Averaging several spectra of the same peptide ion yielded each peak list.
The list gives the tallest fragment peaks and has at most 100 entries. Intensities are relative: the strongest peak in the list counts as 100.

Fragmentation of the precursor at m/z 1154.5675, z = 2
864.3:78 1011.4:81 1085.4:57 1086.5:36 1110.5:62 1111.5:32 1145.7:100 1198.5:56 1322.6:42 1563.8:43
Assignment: LMENEKHEVIVADNFFTGSK - fairly high
Modified residues: none
Molecular formula: C102H158N26O33S
Matched intensity: 100%
Backbone bonds with an ion: 5 of 19
Stretches of unproven order: L1-K6, H7-E8, A12-K20
Identified fragments:
1085.4 → y10
1198.5 → y11
1563.8 → y14
1011.4 → b8
1110.5 → b9
1322.6 → b11
864.3 → b7-H2O
1145.7 → p-H2O++
1086.5 → y10 iso1
1111.5 → b9 iso1

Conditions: This one is from Zea mays. The technique used to fragment the peptides was HCD. Fragment masses are of low resolution, good to about 0.5 m/z.